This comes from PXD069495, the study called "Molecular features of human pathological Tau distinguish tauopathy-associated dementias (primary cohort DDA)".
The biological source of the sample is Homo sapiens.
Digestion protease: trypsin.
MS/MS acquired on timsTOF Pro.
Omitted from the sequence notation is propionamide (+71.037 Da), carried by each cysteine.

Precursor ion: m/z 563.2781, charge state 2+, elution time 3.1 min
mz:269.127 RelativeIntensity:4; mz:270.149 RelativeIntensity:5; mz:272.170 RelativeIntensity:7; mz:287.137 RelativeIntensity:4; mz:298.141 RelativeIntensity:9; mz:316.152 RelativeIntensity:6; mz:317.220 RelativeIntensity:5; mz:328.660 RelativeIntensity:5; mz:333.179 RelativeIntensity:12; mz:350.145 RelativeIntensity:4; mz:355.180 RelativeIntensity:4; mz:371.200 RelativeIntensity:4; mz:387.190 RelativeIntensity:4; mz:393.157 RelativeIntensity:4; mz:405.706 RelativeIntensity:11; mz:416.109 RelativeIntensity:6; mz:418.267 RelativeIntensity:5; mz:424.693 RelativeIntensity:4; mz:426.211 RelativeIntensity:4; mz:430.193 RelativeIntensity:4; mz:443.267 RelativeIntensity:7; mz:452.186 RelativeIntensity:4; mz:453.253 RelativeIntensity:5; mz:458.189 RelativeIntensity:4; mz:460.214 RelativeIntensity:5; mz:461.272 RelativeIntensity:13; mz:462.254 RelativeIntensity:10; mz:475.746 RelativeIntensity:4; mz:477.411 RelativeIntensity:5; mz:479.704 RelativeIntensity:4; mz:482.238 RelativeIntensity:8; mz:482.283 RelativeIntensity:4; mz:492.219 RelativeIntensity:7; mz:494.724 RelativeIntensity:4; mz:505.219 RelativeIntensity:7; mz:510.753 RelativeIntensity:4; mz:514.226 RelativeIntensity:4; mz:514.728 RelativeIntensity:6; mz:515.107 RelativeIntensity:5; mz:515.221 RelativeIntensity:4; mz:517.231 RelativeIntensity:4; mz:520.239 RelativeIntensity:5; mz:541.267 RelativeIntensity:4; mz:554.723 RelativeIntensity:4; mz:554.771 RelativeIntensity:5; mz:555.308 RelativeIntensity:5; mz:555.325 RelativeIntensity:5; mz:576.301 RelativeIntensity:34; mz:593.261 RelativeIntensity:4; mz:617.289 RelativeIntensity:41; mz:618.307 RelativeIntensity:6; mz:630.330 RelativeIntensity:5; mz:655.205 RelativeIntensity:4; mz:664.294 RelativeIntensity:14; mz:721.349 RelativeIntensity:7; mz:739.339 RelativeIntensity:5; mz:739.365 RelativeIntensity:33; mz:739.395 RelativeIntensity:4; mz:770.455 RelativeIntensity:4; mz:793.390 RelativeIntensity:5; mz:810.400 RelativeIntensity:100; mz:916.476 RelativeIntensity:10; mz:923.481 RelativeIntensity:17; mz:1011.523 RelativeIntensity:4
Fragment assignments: {"298.141": "b3-H2O", "316.152": "b3", "333.179": "y3", "387.190": "b4", "405.706": "y7 2+", "430.193": "internal DKGE", "443.267": "y4-H2O", "461.272": "y4", "554.771": "precursor-NH3 2+", "576.301": "y5", "721.349": "y6-H2O", "739.365": "y6", "810.400": "y7", "923.481": "y8"}
Rank 1: DSIAYDKGEK (99%)
Modifications: none
Molecular formula: C48H76N12O19
Explained intensity: 48%
Organism: Homo sapiens
Cleavage: one end was not made by the enzyme
Residues the ladder does not order: D1-S2, G8-K10